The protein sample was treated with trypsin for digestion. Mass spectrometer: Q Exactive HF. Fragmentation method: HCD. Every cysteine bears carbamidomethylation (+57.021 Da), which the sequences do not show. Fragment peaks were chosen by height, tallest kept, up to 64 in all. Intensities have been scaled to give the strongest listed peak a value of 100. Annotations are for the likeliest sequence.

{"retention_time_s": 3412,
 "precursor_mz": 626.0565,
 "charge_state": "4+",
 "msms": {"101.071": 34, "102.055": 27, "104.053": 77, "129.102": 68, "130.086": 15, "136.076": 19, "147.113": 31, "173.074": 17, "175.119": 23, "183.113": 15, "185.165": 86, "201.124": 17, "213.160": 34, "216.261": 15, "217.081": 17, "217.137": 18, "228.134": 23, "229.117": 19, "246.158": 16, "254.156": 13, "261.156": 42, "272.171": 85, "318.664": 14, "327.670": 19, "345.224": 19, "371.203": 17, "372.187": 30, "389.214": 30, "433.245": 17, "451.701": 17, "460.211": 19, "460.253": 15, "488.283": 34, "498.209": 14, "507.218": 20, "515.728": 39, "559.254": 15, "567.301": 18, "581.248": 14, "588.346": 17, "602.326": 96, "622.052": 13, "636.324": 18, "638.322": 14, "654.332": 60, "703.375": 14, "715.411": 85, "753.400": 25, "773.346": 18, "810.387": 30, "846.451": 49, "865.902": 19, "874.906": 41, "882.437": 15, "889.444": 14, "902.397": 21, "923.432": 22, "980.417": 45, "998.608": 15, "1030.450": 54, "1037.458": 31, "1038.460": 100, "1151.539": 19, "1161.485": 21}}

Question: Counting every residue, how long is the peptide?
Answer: It contains 21 residues.

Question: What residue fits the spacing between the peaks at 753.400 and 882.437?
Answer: It works out to 129.037, which fits glutamate (E) (residue mass 129.043).

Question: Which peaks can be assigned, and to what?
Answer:
| m/z | ion |
|---|---|
| 101.071 | Imm-Q |
| 102.055 | Imm-E |
| 175.119 | y1 |
| 246.158 | y2 |
| 318.664 | b6-H2O++ |
| 327.670 | b6++ |
| 345.224 | y3 |
| 372.187 | ANSV internal |
| 460.253 | y4 |
| 559.254 | EWDK internal |
| 567.301 | b5 |
| 588.346 | y5 |
| 636.324 | b6-H2O |
| 638.322 | y10++ |
| 654.332 | b6 |
| 703.375 | y6 |
| 753.400 | b7 |
| 810.387 | y13++ |
| 865.902 | y14-H2O++ |
| 874.906 | y14++ |
| 882.437 | b8 |
| 889.444 | y7 |

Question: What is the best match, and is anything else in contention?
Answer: RPQANSVESEQKEEWDKDVAR
Probability correct: 99%
Alternatives: none

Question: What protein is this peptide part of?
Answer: Serine/threonine-protein kinase MARK1 (MARK1, Q9P0L2), residues 439 to 459.

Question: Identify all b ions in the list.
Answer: b5, b6, b7 and b8.

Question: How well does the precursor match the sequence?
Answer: m/z (calc) = 626.0558; error = +1.1 ppm.

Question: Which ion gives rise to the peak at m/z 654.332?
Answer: The ion b6 accounts for m/z 654.332: the first 6 residues (RPQANS), charge 1+.